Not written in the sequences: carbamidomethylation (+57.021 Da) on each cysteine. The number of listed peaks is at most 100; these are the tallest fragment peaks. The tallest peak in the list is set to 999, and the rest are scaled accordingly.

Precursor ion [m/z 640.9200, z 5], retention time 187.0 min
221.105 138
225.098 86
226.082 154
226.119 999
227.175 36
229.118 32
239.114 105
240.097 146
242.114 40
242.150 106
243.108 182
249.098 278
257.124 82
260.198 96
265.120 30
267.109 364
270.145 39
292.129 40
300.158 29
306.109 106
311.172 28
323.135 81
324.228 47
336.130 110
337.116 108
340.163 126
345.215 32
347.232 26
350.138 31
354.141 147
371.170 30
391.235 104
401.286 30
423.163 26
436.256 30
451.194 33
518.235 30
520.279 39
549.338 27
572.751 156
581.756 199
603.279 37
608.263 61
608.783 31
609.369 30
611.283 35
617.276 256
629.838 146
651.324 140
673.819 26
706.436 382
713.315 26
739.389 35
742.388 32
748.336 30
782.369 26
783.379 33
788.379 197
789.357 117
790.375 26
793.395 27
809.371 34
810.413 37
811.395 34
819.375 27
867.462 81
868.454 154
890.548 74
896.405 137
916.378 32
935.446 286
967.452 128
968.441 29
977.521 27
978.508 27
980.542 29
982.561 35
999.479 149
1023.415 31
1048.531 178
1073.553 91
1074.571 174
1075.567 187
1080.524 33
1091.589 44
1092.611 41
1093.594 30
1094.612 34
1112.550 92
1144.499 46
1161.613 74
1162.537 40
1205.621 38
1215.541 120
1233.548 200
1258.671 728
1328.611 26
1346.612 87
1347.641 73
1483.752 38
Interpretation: EHSSLGHADLDALQQNPQPLIFHMEMLK via the M+1 peak
Match probability: 85%
PTMs: none
Calculated monoisotopic mass: 3198.5590 Da
Share of listed intensity explained: 60%
Source protein: AH receptor-interacting protein (AIP, O00170)
Protein positions: 129-156
Measured neutral mass: 3199.564 Da (M+1 peak)
Ions assigned: int HS 225.098, int PQ 226.119, int LI 227.175, int DL 229.118, a2 239.114, int LQ 242.150, int QN 243.108, b2-H2O 249.098, int QQ 257.124, y2 260.198, b2 267.109, int ADL 300.158, int PLI 324.228, b3-H2O 336.130, int QNP 340.163, b3 354.141, int QQN 371.170, y3 391.235, b4-H2O 423.163, int PQPL 436.256, y4 520.279, int PQPLI 549.338, b11-H2O 2+ 572.751, b11 2+ 581.756, b6 611.283, b12 2+ 617.276, y10 2+ 629.838, y5 651.324, b13 2+ 673.819, y12 2+ 742.388, b7 748.336, y6 788.379, b8 819.375, b9-H2O 916.378, y7 935.446, y8 1048.531, b11-H2O 1144.499, y9 1161.613, b12-H2O 1215.541, b12 1233.548, y10 1258.671, b13-H2O 1328.611

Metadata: The analysed material came from Homo sapiens. Sample details: material: cell line; strain: OVCAR5. The digest was prepared with trypsin. Fragmentation was done with HCD.